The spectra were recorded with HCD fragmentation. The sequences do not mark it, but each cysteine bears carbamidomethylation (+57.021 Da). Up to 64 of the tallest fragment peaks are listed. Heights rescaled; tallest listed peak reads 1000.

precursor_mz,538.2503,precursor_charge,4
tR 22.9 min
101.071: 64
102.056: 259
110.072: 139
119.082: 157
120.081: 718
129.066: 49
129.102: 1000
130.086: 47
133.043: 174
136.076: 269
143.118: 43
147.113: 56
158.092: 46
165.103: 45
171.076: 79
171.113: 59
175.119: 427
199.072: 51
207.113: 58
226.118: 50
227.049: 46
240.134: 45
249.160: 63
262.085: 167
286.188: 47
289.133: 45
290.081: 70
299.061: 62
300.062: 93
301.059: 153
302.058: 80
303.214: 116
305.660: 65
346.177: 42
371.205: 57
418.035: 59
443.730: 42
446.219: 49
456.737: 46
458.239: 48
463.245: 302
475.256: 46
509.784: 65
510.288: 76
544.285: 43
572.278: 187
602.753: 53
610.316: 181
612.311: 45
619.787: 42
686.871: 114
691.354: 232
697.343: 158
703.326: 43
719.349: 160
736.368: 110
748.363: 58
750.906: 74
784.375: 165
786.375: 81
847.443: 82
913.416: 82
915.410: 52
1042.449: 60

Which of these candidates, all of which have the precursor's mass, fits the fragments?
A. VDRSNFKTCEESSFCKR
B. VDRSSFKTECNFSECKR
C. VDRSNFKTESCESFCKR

The answer is A. b and y ions with a match: 14 for A, 5 for B and 11 for C.

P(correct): 0.99
Identified fragments:
102.056  Imm-E
120.081  Imm-F
133.043  Imm-C(cam)
158.092  y_1-NH3
175.119  y_1
286.188  y_2-NH3
303.214  y_2
305.660  y_4^2
371.205  b_3
446.219  y_3-NH3
458.239  b_4
463.245  y_3
544.285  a_5
572.278  b_5
610.316  y_4
691.354  a_6
697.343  y_5
719.349  b_6
784.375  y_6
847.443  b_7
913.416  y_7
1042.449  y_8